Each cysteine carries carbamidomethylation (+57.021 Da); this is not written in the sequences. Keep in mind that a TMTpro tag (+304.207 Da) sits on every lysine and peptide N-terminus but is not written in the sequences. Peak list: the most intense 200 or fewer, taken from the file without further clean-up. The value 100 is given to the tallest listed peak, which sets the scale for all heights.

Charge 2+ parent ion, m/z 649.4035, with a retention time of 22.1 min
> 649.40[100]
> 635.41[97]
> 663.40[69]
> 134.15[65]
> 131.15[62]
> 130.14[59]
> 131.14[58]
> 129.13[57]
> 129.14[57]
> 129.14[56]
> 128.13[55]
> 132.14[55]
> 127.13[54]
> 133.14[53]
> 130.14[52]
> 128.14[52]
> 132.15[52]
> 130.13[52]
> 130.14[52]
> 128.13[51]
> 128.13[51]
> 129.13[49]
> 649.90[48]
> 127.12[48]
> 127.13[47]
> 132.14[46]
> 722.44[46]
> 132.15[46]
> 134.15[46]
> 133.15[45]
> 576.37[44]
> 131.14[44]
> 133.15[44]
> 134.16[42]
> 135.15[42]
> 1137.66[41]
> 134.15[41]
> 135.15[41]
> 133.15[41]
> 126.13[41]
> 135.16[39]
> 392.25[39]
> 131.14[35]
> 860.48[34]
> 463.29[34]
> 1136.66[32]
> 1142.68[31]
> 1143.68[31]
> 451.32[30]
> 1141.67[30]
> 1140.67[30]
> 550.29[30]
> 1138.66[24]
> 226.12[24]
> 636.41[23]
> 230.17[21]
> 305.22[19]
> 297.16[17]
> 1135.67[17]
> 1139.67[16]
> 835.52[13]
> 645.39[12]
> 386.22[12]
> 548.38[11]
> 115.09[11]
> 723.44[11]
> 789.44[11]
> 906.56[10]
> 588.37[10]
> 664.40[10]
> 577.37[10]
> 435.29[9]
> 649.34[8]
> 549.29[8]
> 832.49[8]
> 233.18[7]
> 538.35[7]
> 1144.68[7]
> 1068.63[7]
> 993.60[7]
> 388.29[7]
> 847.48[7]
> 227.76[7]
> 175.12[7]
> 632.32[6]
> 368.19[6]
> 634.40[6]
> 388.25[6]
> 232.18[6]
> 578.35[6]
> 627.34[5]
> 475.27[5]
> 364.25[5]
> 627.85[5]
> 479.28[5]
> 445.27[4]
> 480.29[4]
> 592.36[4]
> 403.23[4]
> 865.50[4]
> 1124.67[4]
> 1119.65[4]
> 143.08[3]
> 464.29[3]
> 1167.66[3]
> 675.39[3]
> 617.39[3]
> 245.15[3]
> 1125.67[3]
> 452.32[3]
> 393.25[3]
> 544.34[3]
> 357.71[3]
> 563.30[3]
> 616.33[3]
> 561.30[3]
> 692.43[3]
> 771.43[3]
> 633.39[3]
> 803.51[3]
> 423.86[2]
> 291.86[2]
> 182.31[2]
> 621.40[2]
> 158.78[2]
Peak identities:
451.32	y1 +K
538.35	y2 +S
635.41	y3 +P
722.44	y4 +S
835.52	y5 +L
906.56	y6 +A
392.25	b1 +S
463.29	b2 +A
576.37	b3 +L
663.40	b4 +S
847.48	b6 +PS
617.39	y3-18
445.27	b2-18
645.39	b4-18
364.25	a1
435.29	a2
548.38	a3
649.40	parent^2+
305.22	tag ion
126.13	reporter ion
127.12	reporter ion
127.13	reporter ion
127.13	reporter ion
128.13	reporter ion
128.13	reporter ion
128.13	reporter ion
128.14	reporter ion
129.13	reporter ion
129.13	reporter ion
129.14	reporter ion
129.14	reporter ion
130.13	reporter ion
130.14	reporter ion
130.14	reporter ion
130.14	reporter ion
131.14	reporter ion
131.14	reporter ion
131.14	reporter ion
131.15	reporter ion
132.14	reporter ion
132.14	reporter ion
132.15	reporter ion
132.15	reporter ion
133.14	reporter ion
133.15	reporter ion
133.15	reporter ion
133.15	reporter ion
134.15	reporter ion
134.15	reporter ion
134.15	reporter ion
134.16	reporter ion
135.15	reporter ion
135.15	reporter ion
135.16	reporter ion
393.25	b1 isotope
452.32	y1 isotope
464.29	b2 isotope
577.37	b3 isotope
636.41	y3 isotope
649.90	parent^2+ isotope
664.40	b4 isotope
723.44	y4 isotope
Call: SALSPSK
Certainty: 99%
Also possible: none
Calculated monoisotopic mass: 1296.7898 Da | Error: +2.0 ppm | Intensity explained: 79% | Backbone bonds with an ion: 6 of 6 | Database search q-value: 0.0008

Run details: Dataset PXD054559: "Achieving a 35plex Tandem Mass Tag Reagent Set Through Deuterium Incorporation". Source species: Homo sapiens. Sample details: material: cells. Peptides were produced with trypsin as the protease. Fragmented using HCD.